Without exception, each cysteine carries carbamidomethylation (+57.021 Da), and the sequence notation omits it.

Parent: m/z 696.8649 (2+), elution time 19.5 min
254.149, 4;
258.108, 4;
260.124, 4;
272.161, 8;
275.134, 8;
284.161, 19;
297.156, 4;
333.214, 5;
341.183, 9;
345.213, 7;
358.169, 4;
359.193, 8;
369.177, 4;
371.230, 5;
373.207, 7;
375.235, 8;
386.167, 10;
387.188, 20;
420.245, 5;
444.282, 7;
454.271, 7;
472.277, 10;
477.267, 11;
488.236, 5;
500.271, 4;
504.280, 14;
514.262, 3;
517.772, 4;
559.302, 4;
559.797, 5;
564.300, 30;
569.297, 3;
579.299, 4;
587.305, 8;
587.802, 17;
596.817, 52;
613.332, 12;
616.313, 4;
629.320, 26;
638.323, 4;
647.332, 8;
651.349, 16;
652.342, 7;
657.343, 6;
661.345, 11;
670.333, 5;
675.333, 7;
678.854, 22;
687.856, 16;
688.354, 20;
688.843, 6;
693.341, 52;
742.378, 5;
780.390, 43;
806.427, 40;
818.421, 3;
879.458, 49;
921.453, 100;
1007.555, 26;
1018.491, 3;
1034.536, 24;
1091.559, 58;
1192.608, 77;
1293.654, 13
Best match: VTTGLDIESGSVSK, probability 0.99
Mods: none; Formula: C58H101N15O24; Precursor error: +0.6 ppm; Intensity explained: 61%; Backbone bonds with an ion: 11 of 13; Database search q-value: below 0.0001; Protein's organism: Myxococcus xanthus; Measured neutral mass: 1391.715 Da
Annotation: [(921.45, "y9"), (1192.61, "y12"), (1091.56, "y11"), (693.34, "y7"), (806.43, "y8"), (564.30, "y6"), (1034.54, "y10"), (387.19, "internal-TGLD"), (688.35, "precursor-NH3++"), (284.16, "b3-H2O"), (587.80, "y12-H2O++"), (687.86, "precursor-H2O++"), (1293.65, "y13"), (477.27, "y5"), (472.28, "b5"), (341.18, "b4-H2O"), (272.16, "internal-TGL"), (359.19, "b4"), (647.33, "y13++"), (587.31, "b6"), (454.27, "b5-H2O"), (444.28, "a5"), (675.33, "y7-H2O"), (373.21, "internal-TTGL"), (333.21, "y3"), (420.25, "y4"), (638.32, "y13-H2O++"), (254.15, "internal-TGL-H2O"), (517.77, "y10++"), (260.12, "internal-TTG"), (569.30, "b6-H2O")]

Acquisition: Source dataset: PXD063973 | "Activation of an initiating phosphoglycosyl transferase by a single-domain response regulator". Taxonomy: Myxococcus xanthus DK 1622. The sample: strain: DK1622 background; material: cells. Digestion of the proteins employed trypsin. Spectra were acquired by HCD fragmentation; the instrument was Orbitrap Exploris 480.